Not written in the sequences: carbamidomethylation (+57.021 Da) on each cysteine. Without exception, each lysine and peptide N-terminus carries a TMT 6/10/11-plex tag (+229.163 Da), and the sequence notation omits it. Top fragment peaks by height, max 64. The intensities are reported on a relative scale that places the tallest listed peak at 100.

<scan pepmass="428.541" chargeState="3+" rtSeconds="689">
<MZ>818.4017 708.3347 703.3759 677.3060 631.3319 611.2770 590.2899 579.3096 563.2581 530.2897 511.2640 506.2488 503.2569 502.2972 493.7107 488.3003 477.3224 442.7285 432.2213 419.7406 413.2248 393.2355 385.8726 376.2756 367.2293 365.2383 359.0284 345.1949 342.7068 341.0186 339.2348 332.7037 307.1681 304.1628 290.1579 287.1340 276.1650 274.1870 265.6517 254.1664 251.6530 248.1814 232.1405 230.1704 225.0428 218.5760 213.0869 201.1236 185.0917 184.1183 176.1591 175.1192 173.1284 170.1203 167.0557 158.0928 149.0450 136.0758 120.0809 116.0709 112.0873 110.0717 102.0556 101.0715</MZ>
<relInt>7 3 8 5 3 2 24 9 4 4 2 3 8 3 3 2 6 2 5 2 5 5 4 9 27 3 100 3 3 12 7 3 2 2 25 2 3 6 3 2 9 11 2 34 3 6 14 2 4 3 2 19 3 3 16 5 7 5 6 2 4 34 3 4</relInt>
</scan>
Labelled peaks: 175.1192 y1+ | 276.1650 y2+ | 413.2248 y3+ | 631.3319 y5+ | 506.2488 b2+ | 158.0928 y1-NH3+ | 307.1681 y5-H2O++ | 102.0556 immonium E | 110.0717 immonium H | 112.0873 immonium R-NH3 | 120.0809 immonium F | 230.1704 cleaved tag
Best candidate: M[+15.9949]EM[+15.9949]AFHTR (confidence 90%)
Modifications: oxidation on M1 and oxidation on M3 | Molecular formula: C51[13C]4H87N14[15N]O16S2 | Monoisotopic mass: 1282.6001 Da | Bonds covered: 5 of 7 | Protein match: Neurolysin, mitochondrial (Nln, P42676) | Organism: Rattus norvegicus | Neutral mass: 1282.601 Da
Another precursor seems to contribute: HPDISAQER/3 at m/z 427.90, with 304.1628 y2+ | 432.2213 y3+ | 503.2569 y4+ | 579.3096 b3+ | 590.2899 y5+ | 703.3759 y6+ | 818.4017 y7+

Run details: The sample was obtained from Rattus norvegicus. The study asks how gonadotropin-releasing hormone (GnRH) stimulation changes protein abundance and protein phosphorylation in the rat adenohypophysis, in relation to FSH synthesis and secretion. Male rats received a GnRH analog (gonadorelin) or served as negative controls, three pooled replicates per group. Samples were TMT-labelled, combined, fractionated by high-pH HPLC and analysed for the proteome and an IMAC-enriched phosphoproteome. Sample details: material: adenohypophysis; multiplexed conditions: negative control and GnRH (gonadorelin) treated. Digestion: trypsin. Fragment spectra were generated by HCD and measured on Q Exactive HF.